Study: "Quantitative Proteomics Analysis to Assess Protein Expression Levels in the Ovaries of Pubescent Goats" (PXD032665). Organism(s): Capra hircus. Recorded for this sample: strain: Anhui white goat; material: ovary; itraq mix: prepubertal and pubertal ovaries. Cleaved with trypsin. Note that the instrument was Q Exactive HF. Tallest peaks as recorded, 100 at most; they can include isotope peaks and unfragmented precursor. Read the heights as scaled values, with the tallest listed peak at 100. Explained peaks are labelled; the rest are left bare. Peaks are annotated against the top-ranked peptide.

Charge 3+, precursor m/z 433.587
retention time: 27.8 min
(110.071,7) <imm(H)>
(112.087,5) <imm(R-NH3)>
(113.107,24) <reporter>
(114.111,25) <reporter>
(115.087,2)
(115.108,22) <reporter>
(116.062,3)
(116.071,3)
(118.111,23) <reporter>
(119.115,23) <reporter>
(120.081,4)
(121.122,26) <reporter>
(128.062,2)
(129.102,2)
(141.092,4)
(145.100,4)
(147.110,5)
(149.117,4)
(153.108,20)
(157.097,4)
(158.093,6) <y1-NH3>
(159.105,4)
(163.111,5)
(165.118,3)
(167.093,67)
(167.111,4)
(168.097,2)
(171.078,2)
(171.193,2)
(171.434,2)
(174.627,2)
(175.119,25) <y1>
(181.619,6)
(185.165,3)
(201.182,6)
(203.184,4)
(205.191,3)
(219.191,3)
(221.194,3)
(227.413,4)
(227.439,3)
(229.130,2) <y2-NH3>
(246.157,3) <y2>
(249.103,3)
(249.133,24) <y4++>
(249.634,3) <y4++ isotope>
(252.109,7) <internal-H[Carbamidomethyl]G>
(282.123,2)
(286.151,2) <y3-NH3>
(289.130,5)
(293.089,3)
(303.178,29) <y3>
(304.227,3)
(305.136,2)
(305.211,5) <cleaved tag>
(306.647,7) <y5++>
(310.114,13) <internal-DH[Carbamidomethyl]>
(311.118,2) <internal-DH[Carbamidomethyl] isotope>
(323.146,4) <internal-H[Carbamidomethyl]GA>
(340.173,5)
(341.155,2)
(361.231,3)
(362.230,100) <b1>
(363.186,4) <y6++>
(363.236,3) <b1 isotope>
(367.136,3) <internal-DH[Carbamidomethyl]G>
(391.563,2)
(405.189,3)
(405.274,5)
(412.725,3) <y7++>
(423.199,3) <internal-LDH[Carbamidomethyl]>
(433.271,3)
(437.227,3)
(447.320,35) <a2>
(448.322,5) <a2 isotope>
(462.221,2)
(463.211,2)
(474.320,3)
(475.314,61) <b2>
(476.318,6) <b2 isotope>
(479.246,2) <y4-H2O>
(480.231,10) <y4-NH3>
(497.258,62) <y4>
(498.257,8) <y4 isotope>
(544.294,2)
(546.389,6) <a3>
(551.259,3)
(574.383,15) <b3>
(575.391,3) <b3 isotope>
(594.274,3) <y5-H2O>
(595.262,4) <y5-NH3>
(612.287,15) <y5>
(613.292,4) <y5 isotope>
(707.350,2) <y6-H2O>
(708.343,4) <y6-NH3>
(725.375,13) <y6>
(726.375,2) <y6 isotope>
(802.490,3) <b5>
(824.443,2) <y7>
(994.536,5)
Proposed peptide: [iTRAQ8plex]-GLVLDH[Carbamidomethyl]GAR, probability 0.90
Modifications: an iTRAQ 8-plex tag on the N-terminus and carbamidomethylation on H6
Matched intensity: 73%
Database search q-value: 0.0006